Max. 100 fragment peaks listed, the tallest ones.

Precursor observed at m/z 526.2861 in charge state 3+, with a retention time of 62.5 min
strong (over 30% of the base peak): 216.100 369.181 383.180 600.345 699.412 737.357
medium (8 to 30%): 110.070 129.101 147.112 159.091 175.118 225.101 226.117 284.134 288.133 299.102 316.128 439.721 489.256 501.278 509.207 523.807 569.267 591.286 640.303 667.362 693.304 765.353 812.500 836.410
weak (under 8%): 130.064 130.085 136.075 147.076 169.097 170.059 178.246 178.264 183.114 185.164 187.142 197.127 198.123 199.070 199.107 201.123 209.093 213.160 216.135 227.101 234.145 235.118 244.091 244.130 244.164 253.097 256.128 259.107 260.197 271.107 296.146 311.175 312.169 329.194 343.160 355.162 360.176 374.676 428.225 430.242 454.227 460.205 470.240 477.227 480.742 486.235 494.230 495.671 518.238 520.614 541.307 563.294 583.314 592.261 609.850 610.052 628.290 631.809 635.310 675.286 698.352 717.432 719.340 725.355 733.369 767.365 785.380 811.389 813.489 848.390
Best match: N(+0.98)KDTAPHIVVATPGR
P(correct): 0.99
Could also be: none found
Mods: deamidation on N1
Elemental formula: C68H113N21O22
Monoisotopic mass: 1575.8369 Da
Precursor error: -0.3 ppm
Bond coverage: 12 of 14
Precursor neutral mass: 1575.836 Da
Stretches of unproven order: N1-K2, P13-G14
Peak annotations: immonium H = 110.070; y1+ = 175.118; a2+ = 216.135; b2-H2O+ = 226.117; b2-NH3+ = 227.101; b2+ = 244.130; int. TPG = 256.128; y3-NH3+ = 312.169; y3+ = 329.194; b7++ = 383.180; y4+ = 430.242; b8++ = 439.721; b4+ = 460.205; b9-NH3++ = 480.742; b9++ = 489.256; y5+ = 501.278; precursor-NH3+++ = 520.614; y10++ = 523.807; y6-NH3+ = 583.314; y6+ = 600.345; y12++ = 609.850; b6+ = 628.290; y13++ = 667.362; y7+ = 699.412; a7+ = 737.357; b7+ = 765.353; y8+ = 812.500

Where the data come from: Sample details: organism: Saccharomyces cerevisiae. Enzymatic digestion was performed using trypsin. Precursor fragmentation: HCD.